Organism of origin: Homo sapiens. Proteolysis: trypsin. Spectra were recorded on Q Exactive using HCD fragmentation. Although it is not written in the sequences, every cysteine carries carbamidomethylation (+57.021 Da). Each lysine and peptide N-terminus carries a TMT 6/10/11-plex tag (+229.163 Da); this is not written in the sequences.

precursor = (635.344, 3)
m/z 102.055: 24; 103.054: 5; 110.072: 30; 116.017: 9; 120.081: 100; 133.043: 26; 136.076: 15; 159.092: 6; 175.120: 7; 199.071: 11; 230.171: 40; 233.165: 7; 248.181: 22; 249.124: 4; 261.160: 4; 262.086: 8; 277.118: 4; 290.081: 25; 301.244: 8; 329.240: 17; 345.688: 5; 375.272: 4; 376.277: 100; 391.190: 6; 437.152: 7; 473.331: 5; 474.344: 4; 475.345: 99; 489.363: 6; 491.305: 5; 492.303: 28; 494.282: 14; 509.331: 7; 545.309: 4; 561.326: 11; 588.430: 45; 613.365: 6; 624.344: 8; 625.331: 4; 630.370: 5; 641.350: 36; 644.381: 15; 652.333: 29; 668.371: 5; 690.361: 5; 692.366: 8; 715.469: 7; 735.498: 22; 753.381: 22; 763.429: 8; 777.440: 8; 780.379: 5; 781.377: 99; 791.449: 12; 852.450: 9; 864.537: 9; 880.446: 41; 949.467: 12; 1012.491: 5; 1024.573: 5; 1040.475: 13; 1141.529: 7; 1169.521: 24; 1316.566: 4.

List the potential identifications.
{"VYCEVCEFLVK": "very high, 99%"}

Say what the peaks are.
102.055 imm. E; 120.081 imm. F; 133.043 imm. C(cam); 136.076 imm. Y; 230.171 intact tag; 233.165 int. FL-CO; 249.124 int. EF-CO; 261.160 int. FL; 262.086 int. CE-CO; 277.118 int. EF; 290.081 int. CE; 301.244 a1; 329.240 b1; 376.277 y1; 437.152 int. CEF; 475.345 y2; 492.303 b2; 588.430 y3; 624.344 a3; 652.333 b3; 735.498 y4; 753.381 a4; 781.377 b4; 852.450 a5; 864.537 y5; 880.446 b5; 1024.573 y6; 1040.475 b6; 1141.529 a7; 1169.521 b7